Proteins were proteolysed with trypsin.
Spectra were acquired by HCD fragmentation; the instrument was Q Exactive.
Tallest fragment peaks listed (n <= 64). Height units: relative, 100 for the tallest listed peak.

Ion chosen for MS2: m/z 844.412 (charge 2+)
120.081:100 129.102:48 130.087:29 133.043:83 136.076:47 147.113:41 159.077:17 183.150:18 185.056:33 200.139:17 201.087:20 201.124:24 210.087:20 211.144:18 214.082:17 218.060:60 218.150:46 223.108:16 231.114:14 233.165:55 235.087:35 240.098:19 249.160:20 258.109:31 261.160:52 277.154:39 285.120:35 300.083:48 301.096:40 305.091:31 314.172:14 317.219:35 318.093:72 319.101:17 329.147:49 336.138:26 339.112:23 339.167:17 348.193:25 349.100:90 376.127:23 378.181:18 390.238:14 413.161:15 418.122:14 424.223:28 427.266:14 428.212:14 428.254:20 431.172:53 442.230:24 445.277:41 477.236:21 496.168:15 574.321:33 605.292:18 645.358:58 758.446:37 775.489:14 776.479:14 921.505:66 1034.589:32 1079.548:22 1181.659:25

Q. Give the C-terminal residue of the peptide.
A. That is lysine (K).

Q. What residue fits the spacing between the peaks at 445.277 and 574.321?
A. The gap comes to 129.044. The residue that fits is glutamate (E), residue mass 129.043.

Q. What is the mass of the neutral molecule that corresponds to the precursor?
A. By the relation M = (m/z − 1.00728) × 2, M is 1686.809 Da.

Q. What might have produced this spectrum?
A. ASC(cam)GMFIYLAEQVAK (0.99)

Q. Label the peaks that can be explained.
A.
y1+: 147.11
y2+: 218.15
y3+: 317.22
y4+: 445.28
y5+: 574.32
y6+: 645.36
y7+: 758.45
y8+: 921.51
y9+: 1034.59
y10+: 1181.66
b2+: 159.08
b4+: 376.13
y1-H2O+: 129.10
y1-NH3+: 130.09
y2-H2O+: 200.14
y2-NH3+: 201.12
y4-H2O+: 427.27
y4-NH3+: 428.25
b3-H2O+: 301.10
internal SC(cam)G: 305.09
internal LAE: 314.17
internal AEQ: 329.15
internal GMF: 336.14
internal YLA: 348.19
internal C(cam)GM: 349.10
internal IYL: 390.24
internal FIY: 424.22
internal AEQV: 428.21
internal LAEQ: 442.23
internal YLAE: 477.24
internal C(cam)GMF: 496.17
imm(F): 120.08
imm(C(cam)): 133.04
imm(Y): 136.08

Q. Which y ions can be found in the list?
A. y1, y2, y3, y4, y5, y6, y7, y8, y9 and y10.

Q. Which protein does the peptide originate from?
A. Uncharacterized protein (TDE_2439, Q73JP3), residues 208 to 222.

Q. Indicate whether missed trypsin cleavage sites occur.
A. None were missed.

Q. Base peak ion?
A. The peak at m/z 120.081 is the ion imm(F), which here means the immonium ion of phenylalanine.